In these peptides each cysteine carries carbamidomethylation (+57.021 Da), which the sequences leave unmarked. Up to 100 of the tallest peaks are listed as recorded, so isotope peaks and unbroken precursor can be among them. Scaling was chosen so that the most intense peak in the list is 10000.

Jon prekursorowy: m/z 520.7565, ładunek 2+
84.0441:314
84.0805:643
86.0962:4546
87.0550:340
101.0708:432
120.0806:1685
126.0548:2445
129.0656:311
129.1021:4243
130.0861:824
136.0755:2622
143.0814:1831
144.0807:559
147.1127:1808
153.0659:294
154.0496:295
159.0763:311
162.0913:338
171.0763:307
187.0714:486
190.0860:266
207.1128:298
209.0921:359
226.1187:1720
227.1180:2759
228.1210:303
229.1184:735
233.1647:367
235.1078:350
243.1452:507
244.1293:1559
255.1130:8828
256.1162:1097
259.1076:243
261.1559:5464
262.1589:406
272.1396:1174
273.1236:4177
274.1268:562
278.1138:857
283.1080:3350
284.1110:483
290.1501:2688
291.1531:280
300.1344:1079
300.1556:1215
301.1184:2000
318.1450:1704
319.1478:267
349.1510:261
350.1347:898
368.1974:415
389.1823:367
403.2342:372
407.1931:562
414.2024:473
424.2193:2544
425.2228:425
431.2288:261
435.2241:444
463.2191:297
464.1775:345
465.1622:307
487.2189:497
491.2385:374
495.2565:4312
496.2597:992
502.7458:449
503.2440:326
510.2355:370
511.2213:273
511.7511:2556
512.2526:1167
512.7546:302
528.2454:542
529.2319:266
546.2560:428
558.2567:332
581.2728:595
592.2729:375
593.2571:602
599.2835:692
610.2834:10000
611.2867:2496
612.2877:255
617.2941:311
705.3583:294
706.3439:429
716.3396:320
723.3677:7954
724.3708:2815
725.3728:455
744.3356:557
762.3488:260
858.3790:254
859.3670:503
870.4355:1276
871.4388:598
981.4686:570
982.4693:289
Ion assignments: 84.0441 is imm Q-NH3; 84.0805 is imm K-NH3; 86.0962 is imm L/I; 87.0550 is imm N; 101.0708 is imm Q; 120.0806 is imm F; 129.1021 is y1-H2O; 130.0861 is y1-NH3; 136.0755 is imm Y; 143.0814 is a1; 147.1127 is y1; 159.0763 is int(DA-CO); 171.0763 is b1; 187.0714 is int(DA); 207.1128 is int(AY-CO); 229.1184 is int(ID); 235.1078 is int(AY); 243.1452 is y2-H2O; 244.1293 is y2-NH3; 261.1559 is y2; 262.1589 is y2+i; 278.1138 is int(YN); 290.1501 is a2; 291.1531 is a2+i; 300.1344 is b2-H2O; 300.1556 is int(IDA); 301.1184 is b2-NH3; 318.1450 is b2; 319.1478 is b2+i; 349.1510 is int(AYN); 350.1347 is int(DAY); 403.2342 is a3; 407.1931 is y3-NH3; 414.2024 is b3-NH3; 424.2193 is y3; 425.2228 is y3+i; 431.2288 is b3; 463.2191 is int(IDAY); 464.1775 is int(DAYN); 495.2565 is y4; 496.2597 is y4+i; 511.7511 is prec-H2O(2+); 512.2526 is prec-H2O(2+)+i; 512.7546 is prec-H2O(2+)+2i; 528.2454 is b4-H2O; 529.2319 is b4-NH3; 546.2560 is b4; 592.2729 is y5-H2O; 593.2571 is y5-NH3; 599.2835 is b5-H2O; 610.2834 is y5; 611.2867 is y5+i; 612.2877 is y5+2i; 617.2941 is b5; 705.3583 is y6-H2O; 706.3439 is y6-NH3; 723.3677 is y6; 724.3708 is y6+i; 725.3728 is y6+2i; 762.3488 is b6-H2O; 870.4355 is y7; 871.4388 is y7+i
Leading candidate: [+42.0106]-QFIDAYNK
Posterior probability: 0.70
Other possibilities: none
Measured neutral mass: 1039.498 Da

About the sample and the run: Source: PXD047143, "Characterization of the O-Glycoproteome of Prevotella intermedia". Sample from Prevotella intermedia ATCC 25611 = DSM 20706. The protein sample was treated with trypsin for digestion. Acquisition instrument: Orbitrap Fusion Lumos.